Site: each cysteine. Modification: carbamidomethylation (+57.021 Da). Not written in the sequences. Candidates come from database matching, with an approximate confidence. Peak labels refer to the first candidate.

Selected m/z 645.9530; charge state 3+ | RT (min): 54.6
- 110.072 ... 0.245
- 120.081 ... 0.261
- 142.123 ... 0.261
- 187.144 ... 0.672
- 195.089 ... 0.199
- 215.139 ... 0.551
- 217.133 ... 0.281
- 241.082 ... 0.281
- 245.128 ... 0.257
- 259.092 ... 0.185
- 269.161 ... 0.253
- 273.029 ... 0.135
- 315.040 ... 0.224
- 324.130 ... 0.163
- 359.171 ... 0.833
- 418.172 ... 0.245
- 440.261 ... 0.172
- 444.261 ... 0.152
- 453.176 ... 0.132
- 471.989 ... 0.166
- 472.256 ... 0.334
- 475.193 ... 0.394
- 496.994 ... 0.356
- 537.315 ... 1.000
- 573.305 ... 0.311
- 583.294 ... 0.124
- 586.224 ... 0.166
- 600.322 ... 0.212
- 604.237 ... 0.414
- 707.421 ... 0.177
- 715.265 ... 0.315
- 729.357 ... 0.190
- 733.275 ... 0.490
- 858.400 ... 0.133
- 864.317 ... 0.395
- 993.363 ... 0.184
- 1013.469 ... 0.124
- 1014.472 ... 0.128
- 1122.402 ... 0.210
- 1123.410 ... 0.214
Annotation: [(110.072, "Imm-H"), (120.081, "Imm-F"), (187.144, "a2"), (195.089, "int. GH"), (215.139, "b2"), (217.133, "int. PF-CO"), (241.082, "int. EE-H2O"), (245.128, "int. PF"), (259.092, "int. EE"), (324.130, "int. EGH"), (359.171, "int. PFN"), (418.172, "y3"), (453.176, "int. EEGH"), (472.256, "int. PFNL"), (475.193, "y4"), (573.305, "b5"), (586.224, "y5-H2O"), (604.237, "y5"), (715.265, "y6-H2O"), (729.357, "int. PFNLQE"), (733.275, "y6"), (864.317, "y7"), (993.363, "y8"), (1122.402, "y9"), (1123.410, "y9 isotope")]
Peptide candidates: {"ITPFNLQEEMEEGHFD": "99%"}
Mods: none; Error: +0.8 ppm; Cleavages seen: 9 of 15; Order not shown by the fragments: I1-T2, P3-N5, L6-Q7, H14-D16

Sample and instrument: Taxonomy: Homo sapiens. Fragmented by HCD.